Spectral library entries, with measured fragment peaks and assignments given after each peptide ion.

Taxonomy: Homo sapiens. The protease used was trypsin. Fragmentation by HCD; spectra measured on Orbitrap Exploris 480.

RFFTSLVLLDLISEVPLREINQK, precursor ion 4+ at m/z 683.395
120.081 | 131 (immonium F)
129.066 | 43
129.102 | 172 (y(1)-H2O)
130.086 | 37 (y(1)-NH3)
147.113 | 93 (y(1))
172.116 | 270
199.181 | 73
201.123 | 68
217.082 | 41
217.137 | 999
226.119 | 47
227.175 | 49
228.463 | 170
229.119 | 57
244.093 | 229
244.129 | 58
245.132 | 277
261.156 | 159
316.169 | 58 (y(5)(2+))
332.192 | 124
341.220 | 51
342.203 | 88 (internal LLD)
343.162 | 60
355.071 | 37
429.085 | 41
471.219 | 114
479.260 | 205
499.293 | 43 (y(8)(2+))
556.783 | 55
578.330 | 125
584.303 | 75
613.333 | 66 (y(5)-H2O)
639.328 | 53 (b(5))
656.863 | 83 (y(11)(2+))
691.414 | 79
713.404 | 101 (y(12)(2+))
744.936 | 42 (b(13)-NH3(2+))
752.409 | 144 (b(6))
770.451 | 44
801.946 | 67
804.500 | 80
823.487 | 42 (a(7))
827.458 | 67 (y(14)(2+))
851.477 | 208 (b(7))
866.467 | 118
882.945 | 44
884.500 | 49
893.480 | 37
901.986 | 594
958.525 | 162
964.561 | 91 (b(8))
980.554 | 43 (y(8)-NH3)
997.579 | 149 (y(8))
999.468 | 59
1112.555 | 136
1144.538 | 39
1192.670 | 59 (b(10))
1225.648 | 139
1243.596 | 62
1312.727 | 81 (y(11))
1324.715 | 108
1471.784 | 63
1542.823 | 50
1543.846 | 37
Probability correct: 0.90
Alternative assignments: RFFTSLVLLDLISEVPLREIQNK - 0.05

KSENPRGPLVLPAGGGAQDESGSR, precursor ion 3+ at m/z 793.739
129.102 | 273
136.075 | 50
141.102 | 155 (internal PA-CO)
166.061 | 37
169.098 | 145 (internal PA)
175.119 | 62 (y(1))
226.119 | 43 (internal PAG)
228.463 | 188
319.172 | 38 (y(3))
333.124 | 61
403.205 | 64
406.203 | 50 (y(4))
476.273 | 127
490.271 | 172 (b(9)(2+))
525.806 | 254
531.294 | 57 (b(10)-NH3(2+))
535.248 | 150 (y(5))
539.803 | 335 (b(10)(2+))
546.813 | 68
573.309 | 90
582.349 | 164
587.835 | 64 (b(11)-NH3(2+))
594.764 | 586 (y(13)(2+))
596.346 | 363 (b(11)(2+))
644.875 | 58 (b(12)(2+))
645.367 | 41
650.273 | 80 (y(6))
651.301 | 69 (y(14)(2+))
680.395 | 52 (b(13)(2+))
697.824 | 34
720.342 | 35
733.479 | 40
761.831 | 39
762.328 | 50
778.337 | 90 (y(7))
784.396 | 43
841.425 | 71
849.376 | 43 (y(8))
851.423 | 42
889.432 | 74
905.433 | 134
906.398 | 105 (y(9))
950.497 | 43
960.998 | 46 (y(20)(2+))
961.484 | 49
963.412 | 147 (y(10))
979.522 | 83 (b(9))
1020.432 | 457 (y(11))
1022.429 | 48
1050.599 | 67 (a(10))
1059.514 | 38 (b(22)(2+))
1061.553 | 43
1063.600 | 43
1078.599 | 239 (b(10))
1091.473 | 320 (y(12))
1092.458 | 132
1093.477 | 40
1107.516 | 43
1126.071 | 109 (y(23)(2+))
1163.693 | 206 (a(11))
1171.922 | 35
1188.523 | 999 (y(13))
1191.688 | 446 (b(11))
1301.604 | 78 (y(14))
Probability correct: 0.99

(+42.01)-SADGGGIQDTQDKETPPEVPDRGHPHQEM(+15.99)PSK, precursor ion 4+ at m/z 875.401
129.102 | 287 (y(1)-H2O)
130.050 | 257 (b(1))
159.077 | 184 (internal AD-CO)
183.076 | 999 (b(2)-H2O)
187.072 | 452 (internal AD)
201.087 | 146 (b(2))
226.118 | 141
228.477 | 506
244.094 | 279 (internal QD)
287.100 | 165 (internal DGGG)
316.114 | 423 (b(3))
331.198 | 327 (y(3))
373.135 | 147 (b(4))
430.158 | 232 (b(5))
469.167 | 172 (b(6)-H2O)
487.179 | 422 (b(6))
600.265 | 136 (b(7))
619.625 | 154 (y(16)(3+))
619.968 | 122
630.652 | 162
651.979 | 867 (y(17)(3+))
735.346 | 155
766.362 | 173 (y(13)(2+))
783.897 | 130 (y(14)-CH4SO(2+))
815.891 | 246 (y(14)(2+))
871.405 | 174 (y(15)-H2O(2+))
886.422 | 184
896.938 | 249 (y(16)-CH4SO(2+))
903.437 | 129
924.426 | 181 (y(24)(3+))
928.940 | 571 (y(16)(2+))
940.445 | 159
945.469 | 413 (y(17)-CH4SO(2+))
945.757 | 130
946.448 | 326
961.446 | 277
967.117 | 227 (y(25)(3+))
967.439 | 345
967.787 | 217
969.446 | 323 (y(8))
977.463 | 972 (y(17)(2+))
985.482 | 120
1002.818 | 151
1005.146 | 239
1021.487 | 263
1023.817 | 193 (y(27)(3+))
1027.988 | 206 (y(18)(2+))
1040.522 | 271
1040.832 | 277
1041.151 | 271
1042.827 | 333 (y(28)(3+))
1056.485 | 240
1061.833 | 467 (y(29)(3+))
1073.171 | 129
1078.517 | 320
1079.504 | 489
1100.174 | 186 (y(30)(3+))
1100.508 | 477 (y(30)(3+)+i)
1116.522 | 208
1122.204 | 137
1156.553 | 166 (y(20)(2+))
1214.574 | 127
1328.633 | 131 (y(23)(2+))
1329.641 | 155
Probability correct: 0.99

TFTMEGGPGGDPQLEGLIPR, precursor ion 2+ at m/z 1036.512
120.081 | 112 (immonium F)
122.081 | 102
129.102 | 207
136.076 | 150
158.079 | 207
158.093 | 70 (y(1)-NH3)
169.061 | 103
175.119 | 162 (y(1))
186.087 | 280
201.087 | 284
218.114 | 123
221.128 | 109 (a(2))
226.119 | 69
228.134 | 145
228.470 | 327
249.123 | 80 (b(2))
271.140 | 92
272.172 | 283 (y(2))
301.113 | 145
329.145 | 207
332.161 | 103 (b(3)-H2O)
339.166 | 69
341.220 | 104
347.156 | 149
350.170 | 108 (b(3))
356.192 | 108
400.183 | 99
446.223 | 70
453.210 | 73
468.245 | 95 (internal PQLE)
489.279 | 138
555.363 | 152 (y(5))
556.269 | 92
560.318 | 139
574.273 | 81
669.364 | 130
687.369 | 105
688.378 | 224
768.421 | 71
787.444 | 168
957.544 | 118
1014.576 | 151
1022.600 | 753 (y(9))
1071.592 | 431
1137.607 | 69
1147.535 | 270
1158.622 | 591
1194.650 | 74 (y(11))
1269.654 | 95
1287.665 | 999
1348.723 | 326 (y(13))
1349.706 | 110
1386.730 | 662
1405.759 | 131
1430.667 | 573
1462.763 | 323 (y(15))
1499.810 | 355
1591.806 | 115 (y(16))
1627.864 | 294
1726.943 | 769
1727.851 | 89
1855.027 | 105
1880.990 | 105
1952.023 | 107
Probability correct: 0.99

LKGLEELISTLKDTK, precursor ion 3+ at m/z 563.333
120.081 | 206
129.102 | 999 (y(1)-H2O)
130.086 | 71 (y(1)-NH3)
136.075 | 113
143.082 | 38
143.117 | 101
147.112 | 114 (y(1))
159.092 | 62
171.113 | 109
175.119 | 75
199.108 | 42
199.180 | 35
214.119 | 31
215.138 | 36
225.159 | 36 (b(2)-NH3)
228.448 | 57
228.480 | 224
230.150 | 41 (y(2)-H2O)
242.186 | 79 (b(2))
248.159 | 291 (y(2))
259.091 | 55
283.142 | 32
288.203 | 46
300.154 | 37 (internal GLE)
363.187 | 74 (y(3))
372.171 | 36
429.196 | 63 (internal GLEE)
473.274 | 40 (y(4)-H2O)
475.001 | 39
488.321 | 31
491.281 | 93 (y(4))
514.291 | 55
525.639 | 34 (y(14)(3+))
542.282 | 32
545.290 | 85
572.349 | 33
604.365 | 60 (y(5))
630.356 | 35
646.355 | 61
664.872 | 43
670.379 | 149 (b(6))
678.400 | 31
705.412 | 93 (y(6))
716.404 | 47
720.914 | 48 (b(13)(2+))
723.902 | 77 (y(13)(2+))
747.417 | 56
752.402 | 37
783.462 | 148 (b(7))
792.443 | 407 (y(7))
818.908 | 34
829.492 | 47
846.486 | 42
864.422 | 32
896.536 | 32 (b(8))
905.521 | 123 (y(8))
930.531 | 38
1018.611 | 32 (y(9))
1027.577 | 35
1028.561 | 31
1147.660 | 36 (y(10))
1172.057 | 36
1199.651 | 64
1276.687 | 35 (y(11))
Probability correct: 0.99